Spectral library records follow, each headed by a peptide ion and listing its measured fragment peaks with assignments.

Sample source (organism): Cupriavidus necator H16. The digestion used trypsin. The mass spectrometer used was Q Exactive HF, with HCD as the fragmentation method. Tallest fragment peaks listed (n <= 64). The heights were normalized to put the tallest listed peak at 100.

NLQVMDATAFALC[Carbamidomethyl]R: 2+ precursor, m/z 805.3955
120.081|6 imm(F)
129.066|3
129.102|3
136.076|6
147.113|2
155.118|4
159.092|2
175.119|11 y1
182.129|3
183.113|11
200.140|57 a2
201.124|3
210.124|3 b2-H2O
211.108|3 b2-NH3
211.362|3
228.134|38 b2
229.119|2
242.150|9 int LQ
245.161|5
247.075|2 int MD
252.134|2
270.145|3
276.102|2
318.126|2 y2-NH3
321.156|2
322.139|4
335.150|7 y2
338.182|6 b3-H2O
339.166|9 b3-NH3
341.219|3 int LQV
351.203|4
356.193|67 b3
369.213|4
427.268|3 a4
438.234|3 b4-NH3
448.234|8 y3
455.261|19 b4
456.190|2
457.174|3
474.202|2 int QVMD
519.271|15 y4
569.273|2 b5-NH3
586.298|2 b5
611.247|2
666.340|22 y5
682.826|11 y12-H2O++
730.394|2
737.377|22 y6
746.388|2
838.425|28 y7
839.511|11
909.462|35 y8
938.580|4
1006.479|2 y9-H2O
1024.489|49 y9
1137.516|5 y10-H2O
1155.529|100 y10
1165.510|3
1236.589|2 y11-H2O
1254.598|63 y11
1264.585|3
1364.648|2 y12-H2O
1365.635|8 y12-NH3
1382.657|18 y12
Reliability: 99%

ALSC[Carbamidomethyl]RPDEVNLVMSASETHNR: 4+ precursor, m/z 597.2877
171.113|31
175.119|20 y1
185.128|71 b2
185.165|15
187.144|49
200.140|16
207.113|60
215.139|37
217.097|48
234.123|15
235.108|46
237.123|17
243.134|28
254.150|20 b3-H2O
272.160|23 b3
288.134|28
319.161|15
411.223|25
426.220|16 y3
447.220|17
451.209|26 y8++
476.263|16
516.730|41 y9++
527.275|19
536.248|24
558.251|24
559.766|19
566.264|22 y10++
575.279|40
688.362|92
702.830|43
703.326|59
703.435|21
714.378|18
734.672|18 y19+++
743.343|41 y6
759.368|19
759.868|29
764.903|25
801.451|38
809.897|28
810.392|74
813.918|19
814.372|26 y7
821.442|17
822.419|18
845.449|15
882.395|33
888.478|81
901.412|79 y8
909.446|50
929.414|25 b8
951.526|17
958.404|31
959.514|100
981.463|29
1008.497|28
1009.518|17
1032.453|77 y9
1046.548|45
1071.486|25
1079.522|38
1118.524|18
1142.528|17 b10
Reliability: 98%

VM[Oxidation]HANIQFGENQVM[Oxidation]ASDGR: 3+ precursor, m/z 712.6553
147.077|7
166.086|6
175.119|9 y1
185.165|20
187.072|9 int GE
209.391|71
213.160|10
216.098|7 int EN-CO
228.098|8
232.140|62 y2
244.093|17 int EN
246.108|7
246.157|9
261.126|7
294.641|7
301.115|6 int GEN
327.674|17
334.141|8 int FGE
347.169|15 y3
350.184|9
376.175|9 y7++
384.169|6 b3
394.685|17
405.701|9 b7++
434.200|25 y4
455.209|8 b4
505.236|63 y5
524.731|18
559.180|9
569.252|34 b5
582.291|6
588.274|58 y6-CH4SO
618.338|8 b6-CH4SO
649.277|6
652.271|100 y6
682.333|59 b6
687.342|40 y7-CH4SO
736.308|19
746.394|7 b7-CH4SO
751.341|89 y7
810.392|51 b7
853.374|21
859.399|14
862.374|6 y8-NH3
879.401|17 y8
888.394|32
929.446|9 y9-CH4SO
930.436|19
934.464|7
957.462|20 b8
958.464|20 b8 isotope
993.441|8 y9
994.432|24
1014.488|10 b9
1015.472|7
1048.449|57
1079.525|7 b10-CH4SO
1096.504|8
1116.497|8
1143.533|8 b10
1177.499|25
1179.645|7
1180.494|25
1327.565|16
Reliability: 99%

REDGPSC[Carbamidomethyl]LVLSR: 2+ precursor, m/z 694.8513
99.589|3
101.071|4
106.905|3
110.072|6
112.087|7 imm(R-NH3)
120.081|2
129.102|10
130.025|3
130.082|3
145.913|3
147.113|5
157.109|4 y1-H2O
158.092|4 y1-NH3
158.957|2
161.044|3
169.885|2
175.119|35 y1
182.092|5
195.892|3
210.087|12
210.105|41
221.472|3
231.384|3
239.820|3
245.125|4 y2-NH3
286.151|3 b2
317.298|3
340.531|2
358.208|6 y3-NH3
380.727|3
384.152|5 b3-NH3
401.178|100 b3
458.202|5 b4
484.642|3
547.753|4
579.862|3
645.862|3
646.075|4
663.855|74
665.331|5
673.325|3
673.840|3
674.340|3
677.346|3
677.835|5
685.845|28 p-H2O++
686.339|100 p-NH3++
714.334|3
786.691|3
814.490|3
847.885|6
861.881|3
871.897|3
915.402|4 b8
988.524|85 y9
1014.467|15 b9
1103.549|10 y10
1127.552|7 b10
1159.636|5
1214.576|6 b11
1232.589|5 y11
Reliability: 99%